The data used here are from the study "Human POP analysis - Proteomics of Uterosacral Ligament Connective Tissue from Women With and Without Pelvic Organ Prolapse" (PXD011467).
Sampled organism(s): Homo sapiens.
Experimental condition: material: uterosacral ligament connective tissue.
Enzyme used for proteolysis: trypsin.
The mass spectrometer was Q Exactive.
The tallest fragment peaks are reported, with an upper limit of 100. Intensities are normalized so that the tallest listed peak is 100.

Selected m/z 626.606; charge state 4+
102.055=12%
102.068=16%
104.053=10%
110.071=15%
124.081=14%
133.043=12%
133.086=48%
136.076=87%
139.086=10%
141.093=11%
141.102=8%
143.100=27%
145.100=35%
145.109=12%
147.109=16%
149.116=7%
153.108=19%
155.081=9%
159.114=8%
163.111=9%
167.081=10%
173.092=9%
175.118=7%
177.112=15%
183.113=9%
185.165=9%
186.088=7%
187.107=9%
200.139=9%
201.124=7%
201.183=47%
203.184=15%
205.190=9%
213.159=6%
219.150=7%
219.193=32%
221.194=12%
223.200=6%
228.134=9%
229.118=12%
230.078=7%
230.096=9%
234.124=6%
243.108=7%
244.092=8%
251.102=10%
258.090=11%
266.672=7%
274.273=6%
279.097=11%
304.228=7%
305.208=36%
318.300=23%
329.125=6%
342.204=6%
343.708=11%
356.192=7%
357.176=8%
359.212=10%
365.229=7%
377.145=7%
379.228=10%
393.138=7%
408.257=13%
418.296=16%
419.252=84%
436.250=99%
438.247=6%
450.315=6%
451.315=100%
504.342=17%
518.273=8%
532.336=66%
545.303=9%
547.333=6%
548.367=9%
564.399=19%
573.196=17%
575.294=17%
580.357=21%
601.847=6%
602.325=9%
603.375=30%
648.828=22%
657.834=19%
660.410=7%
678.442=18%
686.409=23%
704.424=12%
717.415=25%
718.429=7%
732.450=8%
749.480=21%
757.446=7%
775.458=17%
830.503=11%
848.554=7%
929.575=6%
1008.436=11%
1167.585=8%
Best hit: (+304.21)-NLATAYDNFVELVANLK(+304.21)
Reliability: firm
Chemical formula: C100[13C]14H183N27[15N]2O33 | Matched intensity: 37% | Taxon: Homo sapiens
Peaks accounted for: 451.315 -> y1+, 136.076 -> immonium Y, 419.252 -> b1+, 532.336 -> b2+, 305.208 -> tag ion, 603.375 -> b3+, 717.415 -> y10-NH3++, 686.409 -> b4-H2O+, 749.480 -> y4+, 564.399 -> y2+, 678.442 -> y3+, 775.458 -> b5+, 504.342 -> a2+, 704.424 -> b4+, 102.055 -> immonium E, 732.450 -> y4-NH3+, 1167.585 -> b8+, 757.446 -> b5-H2O+, 377.145 -> DNF internal, 393.138 -> YDN internal, 848.554 -> y5+